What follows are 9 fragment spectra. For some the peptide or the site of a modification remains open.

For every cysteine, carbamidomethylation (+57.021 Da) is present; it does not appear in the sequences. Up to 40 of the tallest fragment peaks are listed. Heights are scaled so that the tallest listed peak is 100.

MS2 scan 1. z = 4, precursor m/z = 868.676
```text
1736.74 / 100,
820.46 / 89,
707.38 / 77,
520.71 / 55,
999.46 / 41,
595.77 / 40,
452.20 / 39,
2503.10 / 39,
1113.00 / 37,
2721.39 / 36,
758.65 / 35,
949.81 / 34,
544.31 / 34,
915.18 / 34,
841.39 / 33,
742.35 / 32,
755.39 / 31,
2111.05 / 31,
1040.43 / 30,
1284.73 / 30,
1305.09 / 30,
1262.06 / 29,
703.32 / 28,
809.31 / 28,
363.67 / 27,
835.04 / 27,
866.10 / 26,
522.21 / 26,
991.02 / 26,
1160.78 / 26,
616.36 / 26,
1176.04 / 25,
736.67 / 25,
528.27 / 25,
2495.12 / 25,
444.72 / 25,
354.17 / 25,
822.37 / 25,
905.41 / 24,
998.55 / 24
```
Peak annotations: no assignments
Potential peptides: unidentified

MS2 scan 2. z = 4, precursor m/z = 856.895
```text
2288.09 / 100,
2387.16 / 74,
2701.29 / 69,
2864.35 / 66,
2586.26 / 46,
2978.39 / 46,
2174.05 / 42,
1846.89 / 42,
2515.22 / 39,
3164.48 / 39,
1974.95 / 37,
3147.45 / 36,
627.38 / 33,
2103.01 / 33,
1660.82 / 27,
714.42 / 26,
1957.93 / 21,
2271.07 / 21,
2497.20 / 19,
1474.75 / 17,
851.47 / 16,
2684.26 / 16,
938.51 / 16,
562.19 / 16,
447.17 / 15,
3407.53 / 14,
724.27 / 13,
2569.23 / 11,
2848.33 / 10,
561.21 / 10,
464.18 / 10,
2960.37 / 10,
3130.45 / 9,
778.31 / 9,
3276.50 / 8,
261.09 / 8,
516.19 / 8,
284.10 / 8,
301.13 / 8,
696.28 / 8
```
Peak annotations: y5 627.38, y6 +S 714.42, y7 +H 851.47, y8 +S 938.51, y12 1474.75, y14 +AD 1660.82, y15 +W 1846.89, y16 +Q 1974.95, y17 +Q 2103.01, y18 +A 2174.05, y19 +N 2288.09, y20 +V 2387.16, y21 +Q 2515.22, y22 +A 2586.26, y23 +D 2701.29, y24 +Y 2864.35, y25 +N 2978.39, y26 +W 3164.48, b2 +ME 261.09, b3 +W 447.17, b4 +N 561.21, b5 +Y 724.27, y16-NH3 1957.93, y19-NH3 2271.07, y21-H2O 2497.20, y22-NH3 2569.23, y23-NH3 2684.26, y25-H2O 2960.37, y26-NH3 3147.45, y27-NH3 3276.50, a5 696.28
Potential peptides:
1. MEWNYDAQVNAQQWADKCTFSHSPIELR [near certain, 99%]
Matched intensity: 91%; Protein: Cysteine-rich secretory protein 1 (Crisp1, Q03401); Residues the ladder does not order: M1-E2, A15-D16, K17-F20, P24-R28

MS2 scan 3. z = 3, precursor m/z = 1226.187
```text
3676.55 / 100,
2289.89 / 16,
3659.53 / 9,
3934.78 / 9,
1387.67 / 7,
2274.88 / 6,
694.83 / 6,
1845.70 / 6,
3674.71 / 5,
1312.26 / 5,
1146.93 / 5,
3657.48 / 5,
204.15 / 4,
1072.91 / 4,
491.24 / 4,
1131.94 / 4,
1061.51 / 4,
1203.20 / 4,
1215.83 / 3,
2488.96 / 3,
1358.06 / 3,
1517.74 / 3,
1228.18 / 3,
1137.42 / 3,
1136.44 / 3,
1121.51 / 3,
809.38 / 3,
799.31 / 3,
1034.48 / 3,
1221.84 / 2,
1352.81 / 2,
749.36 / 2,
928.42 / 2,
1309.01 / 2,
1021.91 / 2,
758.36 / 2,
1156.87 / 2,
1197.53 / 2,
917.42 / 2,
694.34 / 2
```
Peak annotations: y5 491.24, y10 1061.51, y13 +PTQ 1387.67, y13^2 694.34, y14^2 +Q 758.36, b20 2289.89, b24^2 1358.06, y14-H2O^2 749.36, b19-NH3^2 1072.91, b20-H2O^2 1136.44, precursor 3676.55
Potential peptides:
1. DNSPDQDQHQSDNESFSETQPTQVQDDLAESGK [toss-up, 60%]

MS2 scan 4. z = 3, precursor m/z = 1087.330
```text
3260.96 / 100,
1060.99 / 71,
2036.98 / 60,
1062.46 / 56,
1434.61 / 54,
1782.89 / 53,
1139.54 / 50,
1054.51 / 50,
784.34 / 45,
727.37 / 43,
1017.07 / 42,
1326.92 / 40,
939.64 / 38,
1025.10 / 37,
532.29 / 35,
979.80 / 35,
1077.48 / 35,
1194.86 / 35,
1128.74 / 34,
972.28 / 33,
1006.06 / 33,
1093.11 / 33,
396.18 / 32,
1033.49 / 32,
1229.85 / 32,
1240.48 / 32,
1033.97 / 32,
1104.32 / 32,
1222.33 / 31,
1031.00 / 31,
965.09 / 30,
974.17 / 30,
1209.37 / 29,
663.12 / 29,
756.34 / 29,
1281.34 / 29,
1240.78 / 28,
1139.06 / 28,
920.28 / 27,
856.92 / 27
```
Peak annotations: no assignments
Potential peptides: no confident match

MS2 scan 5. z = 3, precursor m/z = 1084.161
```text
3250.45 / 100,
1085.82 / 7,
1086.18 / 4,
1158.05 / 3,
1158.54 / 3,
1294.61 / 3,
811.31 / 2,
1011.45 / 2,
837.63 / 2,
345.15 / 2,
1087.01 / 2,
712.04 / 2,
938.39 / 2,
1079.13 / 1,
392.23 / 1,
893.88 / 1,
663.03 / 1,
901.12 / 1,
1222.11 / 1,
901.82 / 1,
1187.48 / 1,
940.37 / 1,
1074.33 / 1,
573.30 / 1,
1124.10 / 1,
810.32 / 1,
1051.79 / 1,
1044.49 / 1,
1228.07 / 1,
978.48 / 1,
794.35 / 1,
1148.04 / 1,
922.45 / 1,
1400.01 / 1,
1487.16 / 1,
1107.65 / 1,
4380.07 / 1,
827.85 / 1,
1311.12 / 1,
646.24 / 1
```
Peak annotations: no assignments
Potential peptides: unknown

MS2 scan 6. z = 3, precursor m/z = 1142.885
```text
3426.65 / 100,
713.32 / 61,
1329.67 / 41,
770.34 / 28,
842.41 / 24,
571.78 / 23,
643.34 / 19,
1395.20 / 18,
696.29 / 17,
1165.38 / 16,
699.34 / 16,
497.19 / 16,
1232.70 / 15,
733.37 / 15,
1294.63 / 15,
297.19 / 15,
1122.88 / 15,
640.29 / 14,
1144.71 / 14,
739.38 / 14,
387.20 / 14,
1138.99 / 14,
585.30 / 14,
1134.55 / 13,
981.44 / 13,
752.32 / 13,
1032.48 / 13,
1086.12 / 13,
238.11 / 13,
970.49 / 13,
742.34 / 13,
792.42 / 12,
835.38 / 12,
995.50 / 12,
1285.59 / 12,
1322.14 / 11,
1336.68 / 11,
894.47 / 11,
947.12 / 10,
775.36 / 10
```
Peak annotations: no assignments
Potential peptides: unassigned

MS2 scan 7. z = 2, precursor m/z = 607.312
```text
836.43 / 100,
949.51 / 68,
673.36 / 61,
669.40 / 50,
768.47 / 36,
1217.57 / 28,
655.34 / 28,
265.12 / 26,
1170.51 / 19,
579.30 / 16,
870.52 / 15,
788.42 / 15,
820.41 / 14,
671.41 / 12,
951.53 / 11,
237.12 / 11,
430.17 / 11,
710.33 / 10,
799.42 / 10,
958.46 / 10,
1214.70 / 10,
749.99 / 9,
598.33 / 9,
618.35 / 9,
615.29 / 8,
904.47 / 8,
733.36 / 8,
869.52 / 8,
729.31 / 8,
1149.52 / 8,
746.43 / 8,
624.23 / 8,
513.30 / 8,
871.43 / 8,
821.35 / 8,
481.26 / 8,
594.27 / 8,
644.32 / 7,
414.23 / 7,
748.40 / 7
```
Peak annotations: no assignments
Potential peptides: not identified

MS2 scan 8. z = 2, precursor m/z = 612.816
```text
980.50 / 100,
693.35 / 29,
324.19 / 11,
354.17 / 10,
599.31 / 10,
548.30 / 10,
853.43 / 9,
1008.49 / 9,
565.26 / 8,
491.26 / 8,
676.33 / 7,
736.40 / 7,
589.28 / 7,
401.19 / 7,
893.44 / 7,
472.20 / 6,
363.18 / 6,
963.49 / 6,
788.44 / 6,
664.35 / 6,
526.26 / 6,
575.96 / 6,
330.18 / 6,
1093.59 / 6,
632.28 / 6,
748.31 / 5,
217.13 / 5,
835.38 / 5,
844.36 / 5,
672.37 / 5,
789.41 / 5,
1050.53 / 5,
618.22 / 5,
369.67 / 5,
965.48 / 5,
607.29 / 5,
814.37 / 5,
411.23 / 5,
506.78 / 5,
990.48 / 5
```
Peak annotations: no assignments
Potential peptides: no confident match

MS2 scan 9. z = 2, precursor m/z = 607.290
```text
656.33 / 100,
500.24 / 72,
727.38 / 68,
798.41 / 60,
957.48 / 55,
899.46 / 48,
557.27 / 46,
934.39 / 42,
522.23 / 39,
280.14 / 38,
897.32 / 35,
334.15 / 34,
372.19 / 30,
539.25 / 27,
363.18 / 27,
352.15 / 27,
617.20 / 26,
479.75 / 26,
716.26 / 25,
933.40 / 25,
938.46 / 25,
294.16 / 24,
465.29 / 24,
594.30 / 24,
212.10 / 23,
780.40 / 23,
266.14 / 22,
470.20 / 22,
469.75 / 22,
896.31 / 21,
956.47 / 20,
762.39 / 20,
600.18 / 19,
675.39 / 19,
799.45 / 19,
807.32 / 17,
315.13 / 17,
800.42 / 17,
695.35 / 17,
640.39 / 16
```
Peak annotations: no assignments
Potential peptides: not identified

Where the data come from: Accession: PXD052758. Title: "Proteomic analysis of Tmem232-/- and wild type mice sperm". Taxon: Mus musculus. Protease used: trypsin. Analysis was carried out on timsTOF Pro. Fragment peaks have been charge-reduced to 1+ wherever their charge could be determined.